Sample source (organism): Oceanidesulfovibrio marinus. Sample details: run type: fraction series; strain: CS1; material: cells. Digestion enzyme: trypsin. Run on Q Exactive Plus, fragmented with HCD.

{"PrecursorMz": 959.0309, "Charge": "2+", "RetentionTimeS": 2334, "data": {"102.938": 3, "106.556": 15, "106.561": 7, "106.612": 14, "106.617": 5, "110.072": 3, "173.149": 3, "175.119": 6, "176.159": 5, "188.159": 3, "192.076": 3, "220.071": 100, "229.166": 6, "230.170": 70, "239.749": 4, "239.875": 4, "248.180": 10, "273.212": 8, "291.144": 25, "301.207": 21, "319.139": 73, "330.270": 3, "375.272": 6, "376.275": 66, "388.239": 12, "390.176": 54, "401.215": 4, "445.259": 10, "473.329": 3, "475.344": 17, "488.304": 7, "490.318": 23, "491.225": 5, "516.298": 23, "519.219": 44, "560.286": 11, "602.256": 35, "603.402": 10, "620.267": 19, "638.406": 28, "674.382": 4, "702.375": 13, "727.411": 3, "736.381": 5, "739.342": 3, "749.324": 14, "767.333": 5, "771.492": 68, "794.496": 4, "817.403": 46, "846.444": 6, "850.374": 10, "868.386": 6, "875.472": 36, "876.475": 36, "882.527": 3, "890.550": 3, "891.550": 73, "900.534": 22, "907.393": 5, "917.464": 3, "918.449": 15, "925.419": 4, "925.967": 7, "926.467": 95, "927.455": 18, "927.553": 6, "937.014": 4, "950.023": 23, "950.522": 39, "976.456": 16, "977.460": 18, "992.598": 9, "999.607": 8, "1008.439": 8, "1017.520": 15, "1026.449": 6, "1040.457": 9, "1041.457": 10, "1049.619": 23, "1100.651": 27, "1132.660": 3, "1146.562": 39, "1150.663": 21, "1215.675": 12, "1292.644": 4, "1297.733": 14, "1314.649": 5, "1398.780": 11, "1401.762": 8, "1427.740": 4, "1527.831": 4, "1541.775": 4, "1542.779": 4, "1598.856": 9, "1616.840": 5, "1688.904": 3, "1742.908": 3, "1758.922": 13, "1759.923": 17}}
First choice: [TMT6plex]-ASGAWDTVEPALNK[TMT6plex]
How sure: confident, 99%
Modifications: a TMT 6/10/11-plex tag on the N-terminus and a TMT 6/10/11-plex tag on K14; Calculated monoisotopic mass: 1916.0409 Da; Intensity explained: 37%; Cleavages seen: 12 of 13; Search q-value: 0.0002; Observed mass: 1916.047 Da
Explained peaks: 230.170 intact tag, 273.212 a1, 301.207 b1, 376.275 y1, 388.239 b2, 445.259 b3, 488.304 a4, 490.318 y2, 516.298 b4, 603.402 y3, 674.382 a5, 702.375 b5, 771.492 y5, 817.403 b6, 882.527 y6-H2O, 900.534 y6, 918.449 b7, 950.023 p-H2O^2, 950.522 p-H2O^2 M+1, 999.607 y7, 1017.520 b8, 1100.651 y8, 1146.562 b9, 1215.675 y9, 1314.649 b11, 1401.762 y10, 1427.740 b12, 1541.775 b13, 1542.779 b13 M+1, 1616.840 y13